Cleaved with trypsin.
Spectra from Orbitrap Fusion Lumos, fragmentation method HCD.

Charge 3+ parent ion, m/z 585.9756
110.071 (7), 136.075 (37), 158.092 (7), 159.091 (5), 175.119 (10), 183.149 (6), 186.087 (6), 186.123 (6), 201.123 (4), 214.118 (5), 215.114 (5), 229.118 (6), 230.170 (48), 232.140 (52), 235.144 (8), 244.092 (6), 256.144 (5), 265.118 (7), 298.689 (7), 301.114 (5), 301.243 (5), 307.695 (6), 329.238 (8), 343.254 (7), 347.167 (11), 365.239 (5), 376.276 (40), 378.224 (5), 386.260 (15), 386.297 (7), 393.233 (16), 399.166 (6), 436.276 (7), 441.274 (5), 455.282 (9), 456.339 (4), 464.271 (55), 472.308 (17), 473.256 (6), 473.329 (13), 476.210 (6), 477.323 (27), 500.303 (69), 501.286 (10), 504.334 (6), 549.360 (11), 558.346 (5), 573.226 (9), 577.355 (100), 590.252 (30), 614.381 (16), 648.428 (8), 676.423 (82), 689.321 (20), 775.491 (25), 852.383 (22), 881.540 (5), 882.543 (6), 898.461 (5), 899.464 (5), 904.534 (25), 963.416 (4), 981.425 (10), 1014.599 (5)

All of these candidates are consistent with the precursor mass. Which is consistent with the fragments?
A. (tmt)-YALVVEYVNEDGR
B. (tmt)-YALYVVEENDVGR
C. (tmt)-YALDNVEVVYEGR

The peptide is (tmt)-YALVVEYVNEDGR (A).

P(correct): 0.99
Assignments:
136.08: imm Y
158.09: y1-17
175.12: y1
186.12: internal-VN-28
201.12: internal-VE-28
214.12: internal-VN
215.11: y2-17
229.12: internal-VE
230.17: whole tag
232.14: y2
244.09: internal-NE
347.17: y3
365.24: a1
393.23: b1
436.28: a2
464.27: b2
476.21: y4
549.36: a3
573.23: y5-17
577.36: b3
590.25: y5
648.43: a4
676.42: b4
689.32: y6
775.49: b5
852.38: y7
904.53: b6
963.42: y8-18
981.43: y8
Likely also present: (tmt)-VGNPWDANVLYGPLHTK(tmt), 4+, precursor 585.58. Ions: y1 376.28, b2 386.26, y2 477.32, b3 500.30, y3 614.38, y6 881.54, b6 898.46